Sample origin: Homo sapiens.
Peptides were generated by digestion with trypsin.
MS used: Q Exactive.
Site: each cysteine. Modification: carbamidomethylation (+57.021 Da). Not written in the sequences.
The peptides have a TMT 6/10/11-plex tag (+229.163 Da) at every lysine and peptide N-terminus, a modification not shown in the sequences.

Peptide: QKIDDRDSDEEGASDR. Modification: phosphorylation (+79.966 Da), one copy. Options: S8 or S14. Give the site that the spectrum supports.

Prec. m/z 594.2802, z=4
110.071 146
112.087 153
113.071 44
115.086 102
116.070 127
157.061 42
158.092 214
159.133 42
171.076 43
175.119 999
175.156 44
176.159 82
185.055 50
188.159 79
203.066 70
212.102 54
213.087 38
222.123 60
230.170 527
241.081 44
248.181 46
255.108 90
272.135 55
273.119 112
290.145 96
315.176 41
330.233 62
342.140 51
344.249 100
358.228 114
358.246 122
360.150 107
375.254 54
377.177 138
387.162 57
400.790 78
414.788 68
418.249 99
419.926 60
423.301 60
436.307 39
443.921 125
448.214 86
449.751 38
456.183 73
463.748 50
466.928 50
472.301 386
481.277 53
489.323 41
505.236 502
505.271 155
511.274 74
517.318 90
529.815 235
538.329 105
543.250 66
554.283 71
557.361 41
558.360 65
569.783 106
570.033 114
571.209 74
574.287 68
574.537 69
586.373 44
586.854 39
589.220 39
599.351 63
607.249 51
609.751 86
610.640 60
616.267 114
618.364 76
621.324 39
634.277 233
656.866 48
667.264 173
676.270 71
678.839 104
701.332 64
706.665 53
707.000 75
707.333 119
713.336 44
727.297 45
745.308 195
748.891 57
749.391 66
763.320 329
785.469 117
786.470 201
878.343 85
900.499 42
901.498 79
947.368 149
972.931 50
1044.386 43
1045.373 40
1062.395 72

Putting the modification on S8 matches y5 at 505.236, y6 at 634.277 and y7 at 763.320; putting it on S14 does not. QKIDDRDS(ph)DEEGASDR, with S8 as the site.

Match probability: 0.99
Annotated peaks:
y1 175.119
y2 290.145
y3 377.177
y4 448.214
y5 505.236
y6 634.277
y7 763.320
y8 878.343
b1 358.228
b2^2 358.246
b3^2 414.788
b4^2 472.301
b5^2 529.815
b7^3 443.921
y1-NH3 158.092
y2-H2O 272.135
y2-NH3 273.119
y3-NH3 360.150
y6-H2O 616.267
y7-H2O 745.308
y9-H3PO4 947.368
y10-H3PO4 1062.395
y11-H3PO4^2 609.751
y12-H3PO4^2 667.264
b6-NH3^2 599.351
b7-NH3^2 656.866
a1 330.233
precursor-H3PO4^4 569.783
internal-SD-H2O 185.055
internal-SD 203.066
internal-DDR 387.162
internal-KID 586.373
Imm-R-NH3 112.087
cleaved tag 230.170
precursor-H3PO4^4+i 570.033